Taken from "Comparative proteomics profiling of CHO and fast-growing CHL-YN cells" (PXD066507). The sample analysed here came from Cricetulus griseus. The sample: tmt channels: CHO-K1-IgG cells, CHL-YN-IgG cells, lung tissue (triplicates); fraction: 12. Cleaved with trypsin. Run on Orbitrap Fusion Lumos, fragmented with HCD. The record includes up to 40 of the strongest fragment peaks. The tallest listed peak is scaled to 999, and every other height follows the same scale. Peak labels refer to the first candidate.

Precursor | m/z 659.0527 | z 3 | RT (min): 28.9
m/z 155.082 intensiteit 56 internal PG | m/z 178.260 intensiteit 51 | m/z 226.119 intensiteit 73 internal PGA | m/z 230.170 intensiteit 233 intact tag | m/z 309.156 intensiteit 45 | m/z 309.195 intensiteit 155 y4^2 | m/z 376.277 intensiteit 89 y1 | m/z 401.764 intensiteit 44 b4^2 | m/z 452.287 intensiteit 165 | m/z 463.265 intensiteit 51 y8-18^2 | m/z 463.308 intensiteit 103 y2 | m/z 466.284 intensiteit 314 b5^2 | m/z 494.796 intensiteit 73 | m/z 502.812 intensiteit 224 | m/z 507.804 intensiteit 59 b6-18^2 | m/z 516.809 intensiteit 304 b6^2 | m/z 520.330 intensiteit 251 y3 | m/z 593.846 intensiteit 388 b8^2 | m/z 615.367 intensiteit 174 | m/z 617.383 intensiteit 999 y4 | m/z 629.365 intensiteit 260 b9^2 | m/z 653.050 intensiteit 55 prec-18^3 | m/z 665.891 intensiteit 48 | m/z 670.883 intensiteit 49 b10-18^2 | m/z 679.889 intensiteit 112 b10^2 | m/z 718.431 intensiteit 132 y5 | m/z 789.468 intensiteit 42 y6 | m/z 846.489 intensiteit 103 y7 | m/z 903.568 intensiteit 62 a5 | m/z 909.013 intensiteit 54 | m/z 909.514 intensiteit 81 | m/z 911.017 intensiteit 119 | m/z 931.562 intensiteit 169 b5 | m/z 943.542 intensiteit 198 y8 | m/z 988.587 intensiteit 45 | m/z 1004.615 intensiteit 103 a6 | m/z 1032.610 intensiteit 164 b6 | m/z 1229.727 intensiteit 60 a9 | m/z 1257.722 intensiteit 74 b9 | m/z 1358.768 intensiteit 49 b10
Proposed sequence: (+229.16)-AK(+229.16)GSETPGATPGSK(+229.16), 99%
PTMs: a TMT 6/10/11-plex tag on the N-terminus, a TMT 6/10/11-plex tag on K2 and a TMT 6/10/11-plex tag on K14 | Calculated mass: 1974.1354 Da | Mass error: +0.4 ppm | Cleavages seen: 10 of 13 | Protein's organism: Cricetulus griseus | Observed mass: 1974.136 Da | Residues whose order the peaks leave open: A1-S4